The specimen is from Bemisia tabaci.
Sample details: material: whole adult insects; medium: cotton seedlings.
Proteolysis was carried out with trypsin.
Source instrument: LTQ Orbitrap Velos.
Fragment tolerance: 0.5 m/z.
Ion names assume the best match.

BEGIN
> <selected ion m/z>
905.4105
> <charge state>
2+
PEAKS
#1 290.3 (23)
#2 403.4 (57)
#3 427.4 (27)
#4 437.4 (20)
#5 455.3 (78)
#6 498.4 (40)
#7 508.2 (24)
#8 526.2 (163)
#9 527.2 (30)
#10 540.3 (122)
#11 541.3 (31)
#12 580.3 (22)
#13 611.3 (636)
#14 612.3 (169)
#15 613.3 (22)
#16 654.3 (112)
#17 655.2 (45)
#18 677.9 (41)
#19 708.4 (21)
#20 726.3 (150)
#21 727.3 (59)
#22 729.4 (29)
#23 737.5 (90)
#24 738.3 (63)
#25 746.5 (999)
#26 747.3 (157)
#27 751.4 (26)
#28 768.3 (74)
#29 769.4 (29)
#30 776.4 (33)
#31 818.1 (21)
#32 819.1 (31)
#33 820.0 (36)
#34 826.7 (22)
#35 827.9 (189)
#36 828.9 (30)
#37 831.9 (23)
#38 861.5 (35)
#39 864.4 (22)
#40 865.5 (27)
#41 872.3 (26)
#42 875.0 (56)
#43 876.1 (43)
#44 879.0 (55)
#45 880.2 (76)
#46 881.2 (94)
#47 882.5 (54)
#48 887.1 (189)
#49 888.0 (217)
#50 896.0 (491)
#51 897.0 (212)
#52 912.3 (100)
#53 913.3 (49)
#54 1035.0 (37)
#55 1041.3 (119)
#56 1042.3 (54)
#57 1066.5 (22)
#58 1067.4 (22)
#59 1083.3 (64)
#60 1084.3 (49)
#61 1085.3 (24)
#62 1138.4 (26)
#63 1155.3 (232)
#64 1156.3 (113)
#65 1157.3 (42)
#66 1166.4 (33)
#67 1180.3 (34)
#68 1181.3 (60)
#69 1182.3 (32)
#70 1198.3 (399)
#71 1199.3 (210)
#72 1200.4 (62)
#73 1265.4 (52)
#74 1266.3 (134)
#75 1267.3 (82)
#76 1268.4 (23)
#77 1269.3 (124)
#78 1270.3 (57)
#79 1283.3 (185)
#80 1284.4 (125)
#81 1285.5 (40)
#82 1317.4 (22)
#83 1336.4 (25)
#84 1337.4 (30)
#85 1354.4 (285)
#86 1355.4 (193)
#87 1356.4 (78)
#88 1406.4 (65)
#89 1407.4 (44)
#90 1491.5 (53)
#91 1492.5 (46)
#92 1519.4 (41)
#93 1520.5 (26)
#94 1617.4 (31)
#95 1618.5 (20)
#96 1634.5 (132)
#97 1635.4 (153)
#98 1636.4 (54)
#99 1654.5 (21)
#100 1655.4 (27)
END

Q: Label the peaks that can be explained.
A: 1041.3 y10 | 1155.3 y11 | 1354.4 b13 | 1491.5 b14 | 746.5 b14^2+ | 1654.5 b15 | 1138.4 y11-17 | 1336.4 b13-18 | 1337.4 b13-17 | 540.3 b4 or b10-18^2+ | 896.0 p-18^2+ | 1042.3 y10 isotope | 1156.3 y11 isotope | 1355.4 b13 isotope | 1492.5 b14 isotope | 1655.4 b15 isotope

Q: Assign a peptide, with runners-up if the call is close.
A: RM(+15.99)VHDNGSPSAVSHYH
Estimated confidence: probable, 95%
Also possible: n/a

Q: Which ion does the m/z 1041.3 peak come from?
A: m/z 1041.3 is due to y10, that is, the last 10 residues (GSPSAVSHYH), charge 1+.